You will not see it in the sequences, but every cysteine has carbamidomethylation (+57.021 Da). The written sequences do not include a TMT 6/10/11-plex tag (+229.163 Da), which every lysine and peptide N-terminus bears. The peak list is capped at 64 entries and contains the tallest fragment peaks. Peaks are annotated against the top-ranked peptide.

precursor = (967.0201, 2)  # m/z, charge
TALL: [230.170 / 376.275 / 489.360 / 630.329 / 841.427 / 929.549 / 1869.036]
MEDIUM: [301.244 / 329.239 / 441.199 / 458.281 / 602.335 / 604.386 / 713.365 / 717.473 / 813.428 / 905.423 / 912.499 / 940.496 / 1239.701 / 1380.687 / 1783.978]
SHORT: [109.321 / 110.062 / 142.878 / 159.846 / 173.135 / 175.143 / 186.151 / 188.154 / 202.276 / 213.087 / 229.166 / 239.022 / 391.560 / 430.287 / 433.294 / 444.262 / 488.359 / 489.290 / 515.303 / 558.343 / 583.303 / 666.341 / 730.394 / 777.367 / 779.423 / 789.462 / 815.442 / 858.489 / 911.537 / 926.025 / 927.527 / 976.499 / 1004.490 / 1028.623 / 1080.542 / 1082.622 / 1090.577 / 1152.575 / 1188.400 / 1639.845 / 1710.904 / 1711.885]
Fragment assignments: 376.275 (y1); 489.360 (y2); 604.386 (y3); 717.473 (y4); 929.549 (y6); 1028.623 (y7); 329.239 (b1); 458.281 (b2); 515.303 (b3); 630.329 (b4); 777.367 (b5); 905.423 (b6); 1004.490 (b7); 911.537 (y6-H2O); 713.365 (b5-CH4SO); 841.427 (b6-CH4SO); 940.496 (b7-CH4SO); 1152.575 (b9-CH4SO); 1380.687 (b11-CH4SO); 301.244 (a1); 430.287 (a2); 602.335 (a4); 976.499 (a7); 213.087 (PD internal); 441.199 (PDLD internal); 230.170 (tag ion)
Candidate: VEGDM[+15.9949]QVPDLDIK (99%)
PTMs: oxidation on M5
Theoretical neutral mass: 1932.0280 Da
Mass error: -1.2 ppm
Matched intensity: 76%
Bond coverage: 11 of 12
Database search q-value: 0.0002
Protein match: Neuroblast differentiation-associated protein AHNAK (AHNAK, Q09666)
Residues: 3898-3910
Species: Homo sapiens
Neutral mass: 1932.026 Da
Stretches of unproven order: P8-D9

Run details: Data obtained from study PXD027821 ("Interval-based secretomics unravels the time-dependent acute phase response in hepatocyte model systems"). Source species: Homo sapiens. Conditions of this sample: material: secretome (cell culture supernatant). The enzyme used for digestion was trypsin. Source instrument: Q Exactive.